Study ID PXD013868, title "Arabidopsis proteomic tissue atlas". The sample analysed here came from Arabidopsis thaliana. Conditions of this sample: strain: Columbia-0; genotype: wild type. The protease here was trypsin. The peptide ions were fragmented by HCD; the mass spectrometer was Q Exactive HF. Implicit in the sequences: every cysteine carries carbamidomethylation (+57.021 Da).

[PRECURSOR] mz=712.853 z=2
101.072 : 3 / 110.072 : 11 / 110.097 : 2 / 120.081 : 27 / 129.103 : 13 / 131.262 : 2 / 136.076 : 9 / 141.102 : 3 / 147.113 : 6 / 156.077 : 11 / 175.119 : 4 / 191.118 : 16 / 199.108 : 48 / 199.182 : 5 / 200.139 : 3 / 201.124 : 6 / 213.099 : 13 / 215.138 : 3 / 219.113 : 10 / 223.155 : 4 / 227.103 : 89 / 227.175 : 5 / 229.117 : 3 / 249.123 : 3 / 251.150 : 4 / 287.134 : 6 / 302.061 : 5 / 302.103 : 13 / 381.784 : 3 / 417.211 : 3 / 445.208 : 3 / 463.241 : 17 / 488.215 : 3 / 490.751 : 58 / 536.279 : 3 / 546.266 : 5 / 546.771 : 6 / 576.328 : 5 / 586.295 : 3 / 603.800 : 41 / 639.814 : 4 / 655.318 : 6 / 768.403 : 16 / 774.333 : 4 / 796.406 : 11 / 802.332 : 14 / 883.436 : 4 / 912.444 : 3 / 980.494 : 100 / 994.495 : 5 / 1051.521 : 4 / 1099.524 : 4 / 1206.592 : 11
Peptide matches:
#1 FAPEPSGYLHIGH (0.99)
Mods: none
Elemental formula: C67H93N17O18
Measured neutral mass: 1423.691 Da
Residues the ladder does not order: F1-A2, P3-E4, G7-Y8
Annotated peaks:
110.072: imm(H)
120.081: imm(F)
136.076: imm(Y)
156.077: y1
191.118: a2
199.108: internal PE-28
213.099: y2
219.113: b2
223.155: internal LH-28
227.103: internal PE
251.150: internal LH
417.211: a4
445.208: b4
463.241: y4
490.751: y9^2
546.266: y10-18^2
546.771: y10-18^2 M+1
576.328: y5
603.800: y11^2
655.318: internal PSGYLH
796.406: y7
883.436: y8
980.494: y9
1099.524: b10
1206.592: y11